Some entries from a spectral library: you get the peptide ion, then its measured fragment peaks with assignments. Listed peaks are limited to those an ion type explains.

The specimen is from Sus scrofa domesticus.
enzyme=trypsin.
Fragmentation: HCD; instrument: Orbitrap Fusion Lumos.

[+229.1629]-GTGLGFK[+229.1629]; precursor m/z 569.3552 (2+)
120.081 45 immonium F
230.170 999 whole tag
259.196 46 a1
287.191 130 b1
360.244 87 a2
376.275 372 y1
388.239 102 b2
445.261 220 b3
523.344 119 y2
530.349 209 a4
558.344 202 b4
580.365 305 y3
615.366 200 b5
693.449 47 y4
734.439 128 a6
750.470 127 y5
762.433 114 b6
851.517 100 y6
Estimated confidence: 99%

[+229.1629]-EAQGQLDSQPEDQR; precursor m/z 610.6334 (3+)
175.119 165 y1
230.170 999 whole tag
303.177 595 y2
331.218 139 a1
342.129 125 int. PED
359.213 130 b1
430.250 275 b2
558.308 373 b3
615.329 205 b4
644.299 418 y5
715.392 163 a5
743.387 378 b5
859.387 114 y7
Estimated confidence: 99%

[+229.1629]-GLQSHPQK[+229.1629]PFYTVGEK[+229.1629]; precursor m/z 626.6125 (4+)
110.071 390 immonium H
217.133 148 int. PF-CO
226.118 107 int. PQ
230.170 999 whole tag
245.128 140 int. PF
287.191 113 b1
372.281 111 a2
376.276 355 y1
376.716 76 b5++
400.276 281 b2
486.324 77 int. QK[+229.1629]
500.339 144 a3
505.319 103 y2
528.334 601 b3
562.340 642 y3
583.376 214 int. PQK[+229.1629]
587.371 272 a4
597.356 196 b4-H2O
615.366 681 b4
661.408 230 y4
724.430 281 a5
752.425 245 b5
762.455 203 y5
876.507 88 y11++
925.517 100 y6
1169.638 147 y8
Estimated confidence: 99%

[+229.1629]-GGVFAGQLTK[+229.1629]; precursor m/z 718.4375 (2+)
120.081 51 immonium F
230.170 999 whole tag
287.191 69 b1
344.213 192 b2
376.276 358 y1
415.286 257 a3
443.282 253 b3
477.324 132 y2
562.355 63 a4
590.350 206 b4
590.407 75 y3
661.387 105 b5
775.487 80 y5
818.471 56 a7
846.466 141 b7
846.525 58 y6
Estimated confidence: 99%

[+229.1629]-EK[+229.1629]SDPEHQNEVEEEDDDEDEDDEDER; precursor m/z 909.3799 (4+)
110.071 137 immonium H
175.119 162 y1
227.066 55 int. ED-H2O
230.170 88 whole tag
231.061 53 int. DD
245.076 66 int. ED
304.161 499 y2
419.188 49 y3
427.899 59 b7+++
459.768 999 b4++
470.585 156 b8+++
508.600 166 b9+++
548.230 147 y4
551.613 127 b10+++
551.948 173 b10+++ isotope
572.816 454 b6++
641.345 220 b7++
663.257 177 y5
705.374 78 b8++
705.876 86 b8++ isotope
778.284 98 y6
826.916 53 b10++
827.419 95 b10++ isotope
889.316 50 y7-H2O
907.325 123 y7
918.529 245 b4
1022.353 84 y8
1144.622 77 b6
1151.395 54 y9
Estimated confidence: 99%